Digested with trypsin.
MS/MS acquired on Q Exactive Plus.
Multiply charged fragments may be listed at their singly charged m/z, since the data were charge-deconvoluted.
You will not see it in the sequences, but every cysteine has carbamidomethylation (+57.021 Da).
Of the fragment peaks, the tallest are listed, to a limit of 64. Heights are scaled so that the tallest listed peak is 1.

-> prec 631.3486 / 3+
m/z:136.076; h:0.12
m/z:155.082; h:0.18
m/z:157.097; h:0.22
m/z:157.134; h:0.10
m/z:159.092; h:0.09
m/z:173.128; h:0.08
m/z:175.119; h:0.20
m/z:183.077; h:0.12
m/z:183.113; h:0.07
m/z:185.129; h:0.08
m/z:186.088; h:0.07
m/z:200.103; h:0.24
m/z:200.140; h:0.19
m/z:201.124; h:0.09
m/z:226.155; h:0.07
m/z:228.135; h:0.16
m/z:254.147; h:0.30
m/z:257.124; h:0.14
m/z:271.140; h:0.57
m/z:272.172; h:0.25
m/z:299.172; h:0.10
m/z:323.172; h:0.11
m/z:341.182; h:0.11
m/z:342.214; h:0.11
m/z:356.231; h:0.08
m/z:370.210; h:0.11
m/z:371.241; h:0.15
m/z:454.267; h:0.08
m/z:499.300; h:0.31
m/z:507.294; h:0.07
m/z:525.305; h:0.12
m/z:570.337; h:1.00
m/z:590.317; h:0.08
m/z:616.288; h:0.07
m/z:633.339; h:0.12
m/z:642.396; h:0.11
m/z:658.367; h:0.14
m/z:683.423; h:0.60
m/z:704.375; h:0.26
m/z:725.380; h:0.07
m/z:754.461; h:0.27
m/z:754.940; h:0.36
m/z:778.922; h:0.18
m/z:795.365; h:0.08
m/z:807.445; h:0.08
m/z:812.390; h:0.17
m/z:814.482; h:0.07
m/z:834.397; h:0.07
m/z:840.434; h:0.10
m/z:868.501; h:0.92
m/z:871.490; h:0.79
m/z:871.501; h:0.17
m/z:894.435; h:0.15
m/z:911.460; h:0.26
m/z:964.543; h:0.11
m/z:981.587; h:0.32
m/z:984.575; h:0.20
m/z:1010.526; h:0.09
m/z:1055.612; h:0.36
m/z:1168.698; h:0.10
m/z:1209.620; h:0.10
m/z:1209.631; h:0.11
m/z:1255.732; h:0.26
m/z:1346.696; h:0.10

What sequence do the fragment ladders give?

Taking the precursor at m/z 631.3486 with its charge of 3+, we get a neutral mass of 1891.024 Da.

Take water plus a proton (19.018) as the start and read the y series from the C-terminus:
y1 175.119: +156.101 = R
y2 272.172: +97.053 = P
y3 371.241: +99.069 = V
y4 499.300: +128.059 = Q
y5 570.337: +71.037 = A
y6 683.423: +113.086 = L/I
y7 754.461: +71.038 = A
y8 868.501: +114.040 = N
y9 981.587: +113.086 = L/I
From the last y ion up to MH+: 910.44 = an unassigned stretch

For the b series, read from the N-terminus and start from a proton (1.007):
b2 200.103: +199.096 = a gap that may be A + Q (this step gives no order)
b3 257.124: +57.021 = G
b4 370.210: +113.086 = L/I
b? 812.390: +442.180 = an unassigned stretch
b? 911.460: +99.070 = V
b? 1209.620: +298.160 = an unassigned stretch

Together the steps give <199.096>GL<442.180>VLNALAQVPR, with each open stretch written as its mass. L = Leu or Ile.

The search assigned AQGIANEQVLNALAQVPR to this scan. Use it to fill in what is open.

199.096: AQ, 199.096 by calculation
442.180: ANEQ, 442.181 by calculation
The peptide's calculated mass is 1891.028 Da.

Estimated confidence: high, 99%
Annotation: y5 (570.337) | y8 (868.501) | y6 (683.423) | y9 (981.587) | y4 (499.300) | y7 (754.461) | b9 (911.460) | y2 (272.172) | b2 (200.103) | y1 (175.119) | int QV-CO (200.140) | b8 (812.390) | int QV (228.135) | y3 (371.241) | b9-NH3 (894.435) | b3 (257.124) | b2-NH3 (183.077) | y6^2 (342.214) | b4 (370.210) | b12 (1209.620) | int IA-CO (157.134) | int QGI (299.172) | int IA (185.129) | b8-NH3 (795.365) | int QG (186.088)